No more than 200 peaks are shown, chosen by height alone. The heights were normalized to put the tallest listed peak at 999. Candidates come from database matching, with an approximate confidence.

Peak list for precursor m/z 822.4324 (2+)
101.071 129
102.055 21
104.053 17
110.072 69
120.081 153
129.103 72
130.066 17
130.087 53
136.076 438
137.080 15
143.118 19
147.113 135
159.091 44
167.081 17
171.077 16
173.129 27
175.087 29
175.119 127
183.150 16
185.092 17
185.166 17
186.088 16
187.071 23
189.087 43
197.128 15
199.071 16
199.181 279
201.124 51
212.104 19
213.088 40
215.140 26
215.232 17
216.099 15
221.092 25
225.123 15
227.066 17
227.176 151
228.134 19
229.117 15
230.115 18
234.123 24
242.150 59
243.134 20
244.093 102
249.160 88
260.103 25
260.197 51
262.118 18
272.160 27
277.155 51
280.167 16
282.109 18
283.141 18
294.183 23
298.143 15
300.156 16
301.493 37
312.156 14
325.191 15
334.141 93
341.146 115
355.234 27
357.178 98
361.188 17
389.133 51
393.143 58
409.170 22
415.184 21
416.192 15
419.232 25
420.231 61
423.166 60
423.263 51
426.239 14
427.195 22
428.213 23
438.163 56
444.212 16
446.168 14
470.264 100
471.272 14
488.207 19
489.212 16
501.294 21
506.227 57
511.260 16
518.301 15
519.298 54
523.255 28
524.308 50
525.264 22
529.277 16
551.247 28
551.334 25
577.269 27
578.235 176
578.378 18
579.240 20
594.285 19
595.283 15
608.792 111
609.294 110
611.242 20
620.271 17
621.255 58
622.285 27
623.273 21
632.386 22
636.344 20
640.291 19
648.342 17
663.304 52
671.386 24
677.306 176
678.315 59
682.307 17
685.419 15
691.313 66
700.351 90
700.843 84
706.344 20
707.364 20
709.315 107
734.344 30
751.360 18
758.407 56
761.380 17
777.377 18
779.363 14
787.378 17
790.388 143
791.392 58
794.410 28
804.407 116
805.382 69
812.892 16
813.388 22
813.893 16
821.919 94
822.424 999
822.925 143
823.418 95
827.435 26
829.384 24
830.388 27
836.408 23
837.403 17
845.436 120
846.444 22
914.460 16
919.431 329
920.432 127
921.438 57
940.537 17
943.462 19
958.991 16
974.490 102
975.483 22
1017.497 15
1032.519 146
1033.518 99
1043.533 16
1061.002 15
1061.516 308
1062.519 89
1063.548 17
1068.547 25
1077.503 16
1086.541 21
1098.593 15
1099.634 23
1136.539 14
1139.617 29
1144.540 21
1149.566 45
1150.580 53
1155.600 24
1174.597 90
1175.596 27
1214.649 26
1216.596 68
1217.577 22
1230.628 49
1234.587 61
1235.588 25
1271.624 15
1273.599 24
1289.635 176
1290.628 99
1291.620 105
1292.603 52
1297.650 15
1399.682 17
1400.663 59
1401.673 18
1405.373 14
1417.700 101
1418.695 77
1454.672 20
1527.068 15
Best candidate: IIQDLSESSFTYLK (confidence 99%)
Molecular formula: C75H118N16O25
Theoretical neutral mass: 1642.8454 Da
Matched intensity: 33%
Bond coverage: 12 of 13
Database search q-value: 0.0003
Source protein: Conserved oligomeric Golgi complex subunit 2 (COG2, A0A8V0XVQ4)
Residues: 572-585
Protein's organism: Gallus gallus
Measured neutral mass: 1642.850 Da
Order not shown by the fragments: none
What each peak is:
ion	m/z
immonium Q	101.071
immonium E	102.055
immonium F	120.081
y1-H2O	129.103
y1-NH3	130.087
immonium Y	136.076
immonium Y iso1	137.080
y1	147.113
a2	199.181
b2	227.176
y2	260.197
b3	355.234
IQD internal	357.178
y3	423.263
QDLS internal	444.212
b4	470.264
b4 iso1	471.272
y4	524.308
y5	671.386
y12-H2O++	700.351
y12-NH3++	700.843
y6	758.407
y7-H2O	827.435
y7	845.436
y7 iso1	846.444
y8	974.490
y9	1061.516
y9 iso1	1062.519
y10	1174.597
y10 iso1	1175.596
y11-H2O	1271.624
y11	1289.635
y11 iso1	1290.628
y11 iso2	1291.620
y12-H2O	1399.682
y12-NH3	1400.663
y12-NH3 iso1	1401.673
y12	1417.700
y12 iso1	1418.695

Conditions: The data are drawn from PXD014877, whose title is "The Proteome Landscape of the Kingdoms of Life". The sample: organism: Gallus gallus; fraction: high-pH fraction 7. The proteins were cleaved with trypsin. MS instrument: Q Exactive | fragmentation: HCD.